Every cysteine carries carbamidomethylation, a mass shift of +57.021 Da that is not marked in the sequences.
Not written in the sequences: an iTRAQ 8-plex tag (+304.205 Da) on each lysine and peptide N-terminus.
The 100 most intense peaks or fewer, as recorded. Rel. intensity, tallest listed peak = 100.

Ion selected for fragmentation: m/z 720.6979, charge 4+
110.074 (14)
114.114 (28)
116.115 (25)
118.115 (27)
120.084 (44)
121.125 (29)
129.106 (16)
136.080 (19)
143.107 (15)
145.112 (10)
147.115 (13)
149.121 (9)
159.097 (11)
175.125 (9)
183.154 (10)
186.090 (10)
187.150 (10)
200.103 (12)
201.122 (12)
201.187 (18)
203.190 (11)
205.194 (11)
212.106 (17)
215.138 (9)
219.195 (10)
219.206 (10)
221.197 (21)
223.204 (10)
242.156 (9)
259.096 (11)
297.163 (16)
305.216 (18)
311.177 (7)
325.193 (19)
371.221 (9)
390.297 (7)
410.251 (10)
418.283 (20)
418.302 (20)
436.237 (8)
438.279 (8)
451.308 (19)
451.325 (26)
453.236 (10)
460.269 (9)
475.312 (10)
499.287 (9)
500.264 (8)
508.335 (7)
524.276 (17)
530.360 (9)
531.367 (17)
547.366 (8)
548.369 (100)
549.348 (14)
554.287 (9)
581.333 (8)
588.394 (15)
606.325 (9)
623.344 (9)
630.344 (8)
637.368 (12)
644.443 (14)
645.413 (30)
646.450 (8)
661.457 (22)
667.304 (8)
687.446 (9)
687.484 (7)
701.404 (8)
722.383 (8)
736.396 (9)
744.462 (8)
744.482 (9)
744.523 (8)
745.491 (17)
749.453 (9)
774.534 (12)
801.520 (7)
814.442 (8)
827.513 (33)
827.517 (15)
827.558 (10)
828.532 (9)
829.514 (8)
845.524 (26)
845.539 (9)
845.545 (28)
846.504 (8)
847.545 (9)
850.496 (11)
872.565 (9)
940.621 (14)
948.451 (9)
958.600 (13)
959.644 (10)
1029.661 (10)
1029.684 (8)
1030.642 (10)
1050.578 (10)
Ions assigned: 451.325 (y1), 548.369 (y2), 661.457 (y3), 774.534 (y4), 418.302 (b1), 588.394 (b3), 645.413 (b4), 744.482 (b5), 845.539 (b6), 1029.661 (b8), 530.360 (y2-H2O), 827.517 (b6-H2O), 940.621 (b7-H2O), 390.297 (a1), 114.114 (reporter ion), 116.115 (reporter ion), 118.115 (reporter ion)
What it could be: {"LLGGVTIAQGGVLPNIQAVLLPK": 0.90}
Precursor mass error: -7.2 ppm
Share of listed intensity explained: 27%
Cleavages seen: 10 of 22
Precursor neutral mass: 2878.762 Da

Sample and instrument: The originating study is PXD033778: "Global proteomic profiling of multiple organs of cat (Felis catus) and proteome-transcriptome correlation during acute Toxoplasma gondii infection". Material from Felis catus was analysed. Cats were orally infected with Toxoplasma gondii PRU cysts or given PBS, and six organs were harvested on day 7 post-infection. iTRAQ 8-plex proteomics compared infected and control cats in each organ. Recorded for this sample: time: 7 days post-infection. enzyme=trypsin. Acquired on TripleTOF 5600.